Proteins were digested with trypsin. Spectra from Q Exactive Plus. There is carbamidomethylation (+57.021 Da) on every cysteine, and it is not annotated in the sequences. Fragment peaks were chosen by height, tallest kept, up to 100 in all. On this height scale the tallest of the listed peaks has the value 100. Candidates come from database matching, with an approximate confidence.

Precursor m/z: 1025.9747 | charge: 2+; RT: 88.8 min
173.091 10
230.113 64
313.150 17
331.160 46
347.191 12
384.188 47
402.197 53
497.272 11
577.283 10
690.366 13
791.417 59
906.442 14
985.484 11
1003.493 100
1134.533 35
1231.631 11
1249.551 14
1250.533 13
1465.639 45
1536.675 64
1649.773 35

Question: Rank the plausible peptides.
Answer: TQTAIASEDMPN[Deamidated]TLTEAEK
Estimated confidence: secure

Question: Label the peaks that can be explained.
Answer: int(TA) at 173.091 | b2 at 230.113 | b3-H2O at 313.150 | b3 at 331.160 | y3 at 347.191 | b4-H2O at 384.188 | b4 at 402.197 | b5-H2O at 497.272 | y5 at 577.283 | y6 at 690.366 | y7 at 791.417 | y8 at 906.442 | y9-H2O at 985.484 | y9 at 1003.493 | y10 at 1134.533 | y11 at 1249.551 | y13 at 1465.639 | y14 at 1536.675 | y15 at 1649.773

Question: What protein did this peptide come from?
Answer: Spectrin beta chain, non-erythrocytic 1 (Sptbn1, Q62261), residues 1081 to 1099.